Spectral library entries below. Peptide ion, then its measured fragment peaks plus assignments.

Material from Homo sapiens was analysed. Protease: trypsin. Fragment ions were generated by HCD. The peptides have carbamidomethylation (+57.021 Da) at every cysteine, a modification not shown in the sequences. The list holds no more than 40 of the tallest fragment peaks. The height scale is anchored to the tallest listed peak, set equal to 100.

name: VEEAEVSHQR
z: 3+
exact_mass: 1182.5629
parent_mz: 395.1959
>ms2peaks
527.269 = 100 [y4]
210.683 = 75
201.124 = 67 [a2]
626.336 = 47 [y5]
469.228 = 45 [y8-H2O++]
533.749 = 39 [y9-H2O++]
755.378 = 38 [y6]
413.711 = 37 [y7++]
229.118 = 32 [b2]
440.237 = 32 [y3]
201.087 = 29 [internal-EA]
826.414 = 29 [y7]
303.177 = 29 [y2]
102.056 = 27 [imm(E)]
312.119 = 20 [internal-EEA-H2O]
478.233 = 20 [y8++]
304.300 = 16
369.188 = 11 [y6-H2O++]
183.113 = 10
542.753 = 10 [y9++]
524.743 = 10
183.077 = 9 [internal-EA-H2O]
377.962 = 9
330.129 = 9 [internal-EEA]
173.092 = 9 [internal-EA-CO]
175.119 = 8 [y1]
313.671 = 8 [y5++]
378.194 = 7 [y6++]
306.904 = 6
661.590 = 6
241.082 = 6
231.098 = 6
322.916 = 5
284.123 = 5
354.777 = 5
153.772 = 5
442.205 = 5
320.076 = 4
168.434 = 4
221.945 = 4
Posterior probability: 0.99

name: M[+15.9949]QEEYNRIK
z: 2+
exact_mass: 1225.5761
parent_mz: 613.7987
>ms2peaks
581.799 = 100 [parent-CH4SO++]
951.494 = 96 [y7]
165.070 = 82
822.449 = 68 [y6]
129.103 = 64 [y1-H2O]
147.113 = 64 [y1]
693.408 = 56 [y5]
718.893 = 50
276.102 = 47 [b2]
212.104 = 42 [b2-CH4SO]
110.072 = 39
564.281 = 37
497.297 = 34
130.087 = 34 [y1-NH3]
101.072 = 33 [imm(Q)]
530.343 = 33 [y4]
573.287 = 31
531.769 = 27 [y8-NH3++]
499.790 = 25
136.076 = 24 [imm(Y)]
596.280 = 22
195.076 = 22
405.153 = 21
276.066 = 20
940.476 = 19
102.056 = 19 [imm(E)]
545.269 = 18
484.202 = 17 [b7++]
143.082 = 16
259.075 = 16 [b2-NH3]
805.410 = 16
204.135 = 16
604.796 = 16 [parent-H2O++]
568.285 = 15
540.278 = 14 [y8++]
341.147 = 14 [b3-CH4SO]
1062.511 = 14
115.087 = 13
120.082 = 13
934.466 = 13 [y7-NH3]
Posterior probability: 0.99

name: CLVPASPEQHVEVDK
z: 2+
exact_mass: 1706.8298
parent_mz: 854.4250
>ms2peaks
246.127 = 100 [a2]
274.122 = 88 [b2]
1335.653 = 51 [y12]
641.340 = 41
373.191 = 30 [b3]
1080.531 = 26 [y9]
811.481 = 23
747.339 = 17
837.464 = 17
482.273 = 14
975.463 = 12
812.378 = 12
846.419 = 12
1074.537 = 11
584.291 = 11 [y10++]
726.385 = 11 [y6]
720.339 = 10
256.130 = 10 [internal-PAS]
668.336 = 10 [y12++]
262.140 = 9 [y2]
1190.569 = 9
1189.574 = 9
169.098 = 9 [internal-PA]
838.358 = 8
345.196 = 8 [a3]
147.113 = 8 [y1]
490.255 = 8 [y4]
175.119 = 8
540.772 = 8 [y9++]
544.290 = 7
1167.579 = 7 [y10]
1239.618 = 6
183.113 = 6
492.221 = 6 [internal-PEQH]
197.129 = 6 [internal-VP]
141.103 = 6 [internal-PA-CO]
1317.662 = 6 [y12-H2O]
1099.081 = 6
708.443 = 5
591.293 = 5 [internal-PEQHV]
Posterior probability: 0.99

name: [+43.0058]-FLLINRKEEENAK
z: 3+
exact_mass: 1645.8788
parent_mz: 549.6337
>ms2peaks
120.081 = 100 [imm(F)]
163.087 = 69 [a1]
191.081 = 59 [b1]
672.367 = 53 [y11++]
136.076 = 37
129.102 = 35 [y1-H2O]
615.825 = 33 [y10++]
551.294 = 31
728.909 = 26 [y12++]
233.165 = 25
147.113 = 25 [y1]
304.165 = 17 [b2]
130.087 = 17 [y1-NH3]
199.180 = 17 [internal-LL-CO]
175.119 = 16
890.434 = 16
201.123 = 15 [y2-NH3]
494.248 = 14
559.281 = 12 [y9++]
218.150 = 11 [y2]
261.159 = 11
771.377 = 11
446.965 = 10
299.139 = 10
663.856 = 9 [y11-NH3++]
183.149 = 9
607.317 = 7 [y10-NH3++]
332.193 = 7 [y3]
259.144 = 7
227.175 = 6 [internal-LL]
211.144 = 6
445.723 = 6
720.900 = 6 [y12-NH3++ isotope]
200.139 = 5 [y2-H2O]
464.978 = 5
159.091 = 5
173.128 = 5
720.402 = 5 [y12-NH3++]
599.319 = 5
590.282 = 5 [y5]
Posterior probability: 0.99